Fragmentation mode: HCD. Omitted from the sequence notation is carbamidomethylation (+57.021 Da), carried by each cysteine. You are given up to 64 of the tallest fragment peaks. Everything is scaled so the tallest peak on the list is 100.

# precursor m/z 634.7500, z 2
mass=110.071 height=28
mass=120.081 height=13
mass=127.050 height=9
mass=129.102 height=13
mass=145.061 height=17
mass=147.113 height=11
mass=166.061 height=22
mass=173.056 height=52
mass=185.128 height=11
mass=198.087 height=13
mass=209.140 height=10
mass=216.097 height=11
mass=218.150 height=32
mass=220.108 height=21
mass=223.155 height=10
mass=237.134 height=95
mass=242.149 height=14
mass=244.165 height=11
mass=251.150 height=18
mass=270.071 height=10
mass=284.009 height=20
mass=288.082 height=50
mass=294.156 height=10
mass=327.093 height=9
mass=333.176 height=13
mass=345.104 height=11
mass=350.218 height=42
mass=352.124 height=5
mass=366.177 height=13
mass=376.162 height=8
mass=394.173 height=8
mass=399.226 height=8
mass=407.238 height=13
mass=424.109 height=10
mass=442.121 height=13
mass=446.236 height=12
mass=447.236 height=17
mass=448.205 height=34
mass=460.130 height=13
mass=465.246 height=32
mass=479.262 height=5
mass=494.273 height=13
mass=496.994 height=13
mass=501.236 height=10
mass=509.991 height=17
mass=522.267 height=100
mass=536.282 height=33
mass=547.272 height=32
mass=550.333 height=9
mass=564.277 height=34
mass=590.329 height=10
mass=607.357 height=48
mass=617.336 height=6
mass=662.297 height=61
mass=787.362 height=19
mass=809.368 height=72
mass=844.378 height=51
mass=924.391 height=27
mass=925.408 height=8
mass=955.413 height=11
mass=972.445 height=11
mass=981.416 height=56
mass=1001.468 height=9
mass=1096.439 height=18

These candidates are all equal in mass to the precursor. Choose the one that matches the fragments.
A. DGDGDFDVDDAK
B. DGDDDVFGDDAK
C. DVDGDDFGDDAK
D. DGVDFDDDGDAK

DGDGDFDVDDAK (A).

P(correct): 0.99
Fragment annotation: 120.08 = imm. F, 129.10 = y1-H2O, 145.06 = a2, 147.11 = y1, 173.06 = b2, 218.15 = y2, 270.07 = b3-H2O, 288.08 = b3, 327.09 = b4-H2O, 333.18 = y3, 345.10 = b4, 442.12 = b5-H2O, 448.21 = y4, 460.13 = b5, 547.27 = y5, 662.30 = y6, 809.37 = y7, 924.39 = y8, 981.42 = y9, 1096.44 = y10